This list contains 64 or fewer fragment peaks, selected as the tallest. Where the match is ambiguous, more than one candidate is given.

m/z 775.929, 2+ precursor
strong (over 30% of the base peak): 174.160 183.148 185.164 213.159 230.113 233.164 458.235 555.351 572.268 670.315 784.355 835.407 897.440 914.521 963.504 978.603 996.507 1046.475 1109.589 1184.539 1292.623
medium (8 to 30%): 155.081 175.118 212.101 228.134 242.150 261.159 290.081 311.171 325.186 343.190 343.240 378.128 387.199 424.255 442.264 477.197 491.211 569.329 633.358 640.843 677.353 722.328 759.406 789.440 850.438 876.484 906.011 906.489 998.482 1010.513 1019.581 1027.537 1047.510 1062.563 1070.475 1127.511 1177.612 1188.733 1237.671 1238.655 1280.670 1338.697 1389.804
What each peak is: {"897.440": "y8", "670.315": "y6", "996.507": "y9", "784.355": "y7", "458.235": "y4", "1109.589": "y10", "213.159": "b2", "185.164": "a2", "978.603": "b9", "555.351": "b5", "175.118": "y1", "442.264": "b4", "1338.697": "y12", "387.199": "y3", "424.255": "b4-H2O", "325.186": "int(LNP)"}
Sequence: VLTQLVLNPDAPDR (prob. 99%)
Modified residues: none
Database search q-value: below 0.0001
Probably co-isolated: IFDDVSSGVSQLASK (2+), giving b2 261.159, b4 491.211, y6 633.358, y8 789.440, y10 963.504, y13 1292.623

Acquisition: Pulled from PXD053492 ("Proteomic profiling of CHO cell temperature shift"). The sample is from Cricetulus griseus. Experimental condition: strain: CHO-K1 (monoclonal antibody producing); material: cells; medium: SFM-II; treatment: temperature shift to 31 °C. Proteins were cut into peptides with trypsin. Setup: Orbitrap Eclipse, HCD.